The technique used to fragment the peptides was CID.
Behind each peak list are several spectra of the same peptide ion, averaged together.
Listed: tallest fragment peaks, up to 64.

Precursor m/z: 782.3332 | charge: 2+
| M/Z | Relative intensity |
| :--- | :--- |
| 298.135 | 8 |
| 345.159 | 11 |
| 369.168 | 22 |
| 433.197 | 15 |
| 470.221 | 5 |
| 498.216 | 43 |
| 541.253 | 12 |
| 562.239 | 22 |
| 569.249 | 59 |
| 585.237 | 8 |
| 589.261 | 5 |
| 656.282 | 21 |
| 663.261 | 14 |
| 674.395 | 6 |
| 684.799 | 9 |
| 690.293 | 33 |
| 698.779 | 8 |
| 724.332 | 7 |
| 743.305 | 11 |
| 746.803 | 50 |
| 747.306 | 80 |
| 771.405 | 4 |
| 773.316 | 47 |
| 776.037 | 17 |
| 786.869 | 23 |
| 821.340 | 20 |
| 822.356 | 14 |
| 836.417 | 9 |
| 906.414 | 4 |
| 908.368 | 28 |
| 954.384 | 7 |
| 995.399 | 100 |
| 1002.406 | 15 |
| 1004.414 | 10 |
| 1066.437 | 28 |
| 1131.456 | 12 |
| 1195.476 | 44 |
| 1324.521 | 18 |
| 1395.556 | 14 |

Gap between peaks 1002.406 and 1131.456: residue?
The gap is 129.050, which matches glutamate (E), residue mass 129.043.

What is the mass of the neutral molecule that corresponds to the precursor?
Applying (m/z − 1.00728) × 2 yields 1562.652 Da.

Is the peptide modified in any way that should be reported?
No modifications to list.

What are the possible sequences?
APAEEASSMQEEER
Match probability: 99%
Other candidates: none close

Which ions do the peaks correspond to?
298.14 int. PAE
369.17 b4
433.20 y3
470.22 a5
498.22 b5
541.25 a6
562.24 y4
569.25 b6
585.24 int. PAEEAS
656.28 b7
690.29 y5
743.31 b8
746.80 y13²⁺
747.31 y13²⁺ isotope
773.32 precursor-H2O²⁺
821.34 y6
822.36 y6 isotope
908.37 y7
995.40 y8
1002.41 b10
1066.44 y9
1131.46 b11
1195.48 y10
1324.52 y11
1395.56 y12

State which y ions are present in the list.
y3, y4, y5, y6, y7, y8, y9, y10, y11, y12 and y13.

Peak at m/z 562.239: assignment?
The ion y4 accounts for m/z 562.239: the last 4 residues (EEER), charge 1+.

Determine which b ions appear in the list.
b4, b5, b6, b7, b8, b10 and b11.